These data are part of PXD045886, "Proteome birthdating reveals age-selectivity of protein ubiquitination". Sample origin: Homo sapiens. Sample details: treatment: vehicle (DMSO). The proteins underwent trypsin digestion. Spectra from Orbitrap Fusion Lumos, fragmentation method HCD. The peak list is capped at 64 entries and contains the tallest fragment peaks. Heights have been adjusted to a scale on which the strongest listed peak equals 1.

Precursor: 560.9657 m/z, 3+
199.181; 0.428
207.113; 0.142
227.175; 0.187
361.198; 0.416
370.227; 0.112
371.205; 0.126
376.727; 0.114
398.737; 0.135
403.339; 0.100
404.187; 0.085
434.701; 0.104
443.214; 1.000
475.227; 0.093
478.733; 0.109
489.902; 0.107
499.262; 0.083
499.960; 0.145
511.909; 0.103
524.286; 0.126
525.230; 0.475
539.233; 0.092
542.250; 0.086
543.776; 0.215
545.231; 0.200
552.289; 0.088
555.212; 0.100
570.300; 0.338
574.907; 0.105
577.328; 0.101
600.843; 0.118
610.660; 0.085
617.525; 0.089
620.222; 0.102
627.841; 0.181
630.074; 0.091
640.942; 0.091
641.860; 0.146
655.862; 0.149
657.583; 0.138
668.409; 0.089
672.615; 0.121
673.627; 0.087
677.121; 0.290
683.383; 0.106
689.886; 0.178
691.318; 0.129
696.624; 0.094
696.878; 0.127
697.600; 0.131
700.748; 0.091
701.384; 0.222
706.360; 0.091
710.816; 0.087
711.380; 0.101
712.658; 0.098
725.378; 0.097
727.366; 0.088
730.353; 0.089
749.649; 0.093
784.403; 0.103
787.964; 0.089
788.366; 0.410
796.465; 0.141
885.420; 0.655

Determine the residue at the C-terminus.
Residue: arginine (R).

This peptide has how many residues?
The peptide has 13 residues.

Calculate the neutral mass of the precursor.
1679.875 Da, calculated as (m/z − 1.00728) × 3.

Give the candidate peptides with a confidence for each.
ILK(gg)QQAPPNTDWR
Conf.: secure

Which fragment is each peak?
361.198  y2 +WR
691.318  y5 +NTD
788.366  y6 +P
885.420  y7 +P
443.214  y7++
478.733  y8++ +A
784.403  y12++
227.175  b2 +IL
796.465  b6
398.737  b6++
434.701  y7-NH3++
199.181  a2
499.262  int. K(gg)QQ
525.230  int. PPNTD
570.300  int. K(gg)QQA